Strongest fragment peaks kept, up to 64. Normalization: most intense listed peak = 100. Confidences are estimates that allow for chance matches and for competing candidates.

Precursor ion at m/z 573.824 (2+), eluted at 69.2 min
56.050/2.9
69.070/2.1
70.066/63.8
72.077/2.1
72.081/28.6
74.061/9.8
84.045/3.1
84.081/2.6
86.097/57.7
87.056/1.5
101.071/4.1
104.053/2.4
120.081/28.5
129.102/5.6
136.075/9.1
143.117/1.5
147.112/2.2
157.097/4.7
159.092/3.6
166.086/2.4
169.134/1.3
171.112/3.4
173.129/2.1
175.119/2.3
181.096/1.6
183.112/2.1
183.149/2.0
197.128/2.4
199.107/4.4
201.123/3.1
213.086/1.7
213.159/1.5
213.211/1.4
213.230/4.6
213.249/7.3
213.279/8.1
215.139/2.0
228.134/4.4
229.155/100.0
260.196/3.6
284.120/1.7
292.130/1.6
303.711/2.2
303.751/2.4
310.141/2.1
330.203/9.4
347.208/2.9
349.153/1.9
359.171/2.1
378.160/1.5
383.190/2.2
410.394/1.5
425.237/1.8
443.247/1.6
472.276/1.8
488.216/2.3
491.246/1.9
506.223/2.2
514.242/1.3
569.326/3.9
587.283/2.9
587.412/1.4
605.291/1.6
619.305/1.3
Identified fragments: y2 +PL 229.155, y3 +T 330.203, b2 +VG 157.097, b3 +A 228.134, b6 +FTE 605.291, b6-18 587.283, a2 129.102, int TP-28 171.112, int VT-28 173.129, int TP-18 181.096, int VT-18 183.112, int TP 199.107, int VT 201.123, int IV 213.159, int TEIV 443.247, int FTEI 491.246, immonium P 70.066, immonium V 72.081, immonium T 74.061, immonium E-18 84.045, immonium L/I 86.097, immonium F 120.081
Proposed peptides:
#1 VGAFTEIVTPL: probable, 95%
Mods: none
Formula: C54H87N11O16
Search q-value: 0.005
Taxon: Fructobacillus tropaeoli
Observed mass: 1145.633 Da
Order not fixed by the main ion series: V1-G2, F4-E6, I7-V8, P10-L11

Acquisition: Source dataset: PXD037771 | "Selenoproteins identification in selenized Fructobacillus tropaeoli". The sample was prepared from Fructobacillus tropaeoli. The sample: strain: CRL 2034; material: cell-free extract; medium: MRSf; time: 24 h growth; extract: size-exclusion chromatography selenium peak fraction, trypsin digest. enzyme=trypsin. The spectra come from Q Exactive HF, and fragmentation was by HCD.